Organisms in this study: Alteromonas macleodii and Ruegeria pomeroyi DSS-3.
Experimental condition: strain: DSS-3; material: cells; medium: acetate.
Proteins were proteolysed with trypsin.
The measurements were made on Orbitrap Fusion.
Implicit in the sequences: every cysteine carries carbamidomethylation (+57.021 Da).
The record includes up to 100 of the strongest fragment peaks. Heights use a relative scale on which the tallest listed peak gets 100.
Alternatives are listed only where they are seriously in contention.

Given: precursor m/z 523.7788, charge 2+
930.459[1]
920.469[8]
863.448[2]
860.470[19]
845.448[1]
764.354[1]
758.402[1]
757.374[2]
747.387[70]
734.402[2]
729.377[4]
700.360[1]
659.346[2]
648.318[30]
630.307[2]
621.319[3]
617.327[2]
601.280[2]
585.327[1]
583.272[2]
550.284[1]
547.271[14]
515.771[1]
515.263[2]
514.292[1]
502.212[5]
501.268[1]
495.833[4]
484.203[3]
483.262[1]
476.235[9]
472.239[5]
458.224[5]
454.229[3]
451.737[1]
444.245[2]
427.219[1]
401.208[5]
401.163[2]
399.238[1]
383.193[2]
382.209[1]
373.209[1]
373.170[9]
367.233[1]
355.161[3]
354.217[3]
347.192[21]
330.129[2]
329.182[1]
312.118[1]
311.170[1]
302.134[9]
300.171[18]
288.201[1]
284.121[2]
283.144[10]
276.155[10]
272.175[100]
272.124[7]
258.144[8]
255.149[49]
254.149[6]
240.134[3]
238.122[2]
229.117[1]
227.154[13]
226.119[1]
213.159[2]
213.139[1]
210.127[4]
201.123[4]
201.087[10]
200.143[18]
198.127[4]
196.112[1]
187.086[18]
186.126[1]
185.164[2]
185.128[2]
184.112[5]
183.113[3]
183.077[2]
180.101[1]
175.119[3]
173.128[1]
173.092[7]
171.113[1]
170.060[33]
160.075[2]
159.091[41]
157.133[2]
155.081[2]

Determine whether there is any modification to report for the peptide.
No modification to report.

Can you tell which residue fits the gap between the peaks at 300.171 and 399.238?
A residue mass of 99.068, that of valine (V), matches the observed gap of 99.067.

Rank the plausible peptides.
- WIVTAEAEK [99%]

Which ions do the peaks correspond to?
155.081 is int. TA-H2O | 159.091 is imm W | 173.092 is int. TA | 173.128 is int. VT-CO | 183.077 is int. AE-H2O | 183.113 is int. VT-H2O | 185.164 is int. IV-CO | 201.087 is int. AE | 201.123 is int. VT | 213.159 is int. IV | 258.144 is y2-H2O | 272.124 is int. AEA | 272.175 is a2 | 276.155 is y2 | 300.171 is b2 | 302.134 is int. TAE | 312.118 is int. EAE-H2O | 329.182 is y3-H2O | 330.129 is int. EAE | 347.192 is y3 | 373.170 is int. TAEA | 399.238 is b3 | 401.163 is int. AEAE | 458.224 is y4-H2O | 476.235 is y4 | 515.263 is prec-NH3++ | 547.271 is y5 | 630.307 is y6-H2O | 648.318 is y6 | 700.360 is b6 | 729.377 is y7-H2O | 747.387 is y7 | 860.470 is y8

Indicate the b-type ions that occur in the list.
b2, b3 and b6.

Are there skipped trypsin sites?
No missed cleavages.

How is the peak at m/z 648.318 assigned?
The signal at m/z 648.318 corresponds to y6, namely the last 6 residues (TAEAEK), charge 1+.